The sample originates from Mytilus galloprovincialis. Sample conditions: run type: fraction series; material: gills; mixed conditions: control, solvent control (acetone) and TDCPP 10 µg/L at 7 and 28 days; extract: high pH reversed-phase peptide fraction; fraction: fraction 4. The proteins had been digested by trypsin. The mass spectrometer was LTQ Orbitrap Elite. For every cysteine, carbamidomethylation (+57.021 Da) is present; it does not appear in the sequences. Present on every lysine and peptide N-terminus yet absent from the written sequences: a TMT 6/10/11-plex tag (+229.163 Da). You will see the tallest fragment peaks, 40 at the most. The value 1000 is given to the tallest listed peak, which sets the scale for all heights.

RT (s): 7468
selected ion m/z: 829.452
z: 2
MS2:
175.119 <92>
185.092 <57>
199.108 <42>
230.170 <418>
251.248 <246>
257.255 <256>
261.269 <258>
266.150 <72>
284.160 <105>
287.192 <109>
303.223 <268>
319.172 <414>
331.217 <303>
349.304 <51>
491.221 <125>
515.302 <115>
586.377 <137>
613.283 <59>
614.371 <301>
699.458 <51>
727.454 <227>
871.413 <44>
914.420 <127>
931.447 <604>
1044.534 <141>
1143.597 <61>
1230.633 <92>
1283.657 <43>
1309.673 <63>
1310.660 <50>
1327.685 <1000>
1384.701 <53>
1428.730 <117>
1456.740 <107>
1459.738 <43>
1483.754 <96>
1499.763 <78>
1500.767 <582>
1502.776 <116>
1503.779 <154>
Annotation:
- y1, 175.119
- int(PS), 185.092
- int(PT), 199.108
- cleaved tag, 230.170
- int(PSV-H2O), 266.150
- int(PSV), 284.160
- a1, 303.223
- y3, 319.172
- b1, 331.217
- y5, 491.221
- b3, 515.302
- a4, 586.377
- int(PTLEGD), 613.283
- b4, 614.371
- a5, 699.458
- b5, 727.454
- y9-NH3, 914.420
- y9, 931.447
- y10, 1044.534
- y11, 1143.597
- y12, 1230.633
- y13-H2O, 1309.673
- y13-NH3, 1310.660
- y13, 1327.685
Best candidate: TPSVIPTLEGDSGR (0.99)
Matched intensity: 68% | Backbone bonds with an ion: 8 of 13 | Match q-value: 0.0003 | Residues the ladder does not order: P6-E9, G10-D11, S12-G13